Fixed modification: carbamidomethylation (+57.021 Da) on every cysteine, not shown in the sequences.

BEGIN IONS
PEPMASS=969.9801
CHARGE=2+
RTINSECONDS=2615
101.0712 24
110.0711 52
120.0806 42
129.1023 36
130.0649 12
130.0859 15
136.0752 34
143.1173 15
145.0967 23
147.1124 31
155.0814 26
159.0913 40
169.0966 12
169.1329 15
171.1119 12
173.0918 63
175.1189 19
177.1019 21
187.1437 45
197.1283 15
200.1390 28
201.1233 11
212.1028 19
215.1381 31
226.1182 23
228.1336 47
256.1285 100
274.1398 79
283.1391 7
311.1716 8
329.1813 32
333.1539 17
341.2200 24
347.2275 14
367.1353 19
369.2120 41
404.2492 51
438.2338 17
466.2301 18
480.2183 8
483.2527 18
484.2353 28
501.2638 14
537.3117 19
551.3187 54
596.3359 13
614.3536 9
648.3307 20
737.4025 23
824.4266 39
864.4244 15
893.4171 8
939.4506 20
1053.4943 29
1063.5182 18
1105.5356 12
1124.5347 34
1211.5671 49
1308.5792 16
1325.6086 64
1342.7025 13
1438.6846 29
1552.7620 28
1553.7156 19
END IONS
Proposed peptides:
1. TATINLNSANDSWFGSLK - 0.99
Precursor mass error: -1.4 ppm
Share of listed intensity explained: 71%
Backbone bonds with an ion: 14 of 17
Neutral mass: 1937.946 Da
Order taken from the database: T1-A2, I4-N5, S16-L17
Assignments:
120.0806,immonium F
129.1023,y1-H2O
130.0859,y1-NH3
145.0967,a2
147.1124,y1
155.0814,b2-H2O
159.0913,immonium W
173.0918,b2
187.1437,internal-TI-CO
197.1283,internal-TI-H2O
200.1390,internal-IN-CO
201.1233,internal-SL
215.1381,internal-TI
228.1336,internal-IN
256.1285,b3-H2O
274.1398,b3
311.1716,internal-TIN-H2O
329.1813,internal-TIN
341.2200,internal-INL
347.2275,y3
369.2120,b4-H2O
404.2492,y4
483.2527,b5-H2O
484.2353,b5-NH3
501.2638,b5
551.3187,y5
596.3359,b6-H2O
614.3536,b6
737.4025,y6
824.4266,y7
939.4506,y8
1053.4943,y9
1124.5347,y10
1211.5671,y11
1308.5792,y12-NH3
1325.6086,y12
1438.6846,y13

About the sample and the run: Sample origin: Homo sapiens. Conditions of this sample: run type: fraction series; strain: HCCLM3; material: cells; health: hepatocellular carcinoma; method: Q Exactive, data-dependent LC-MS/MS. Fragment ions were generated by HCD.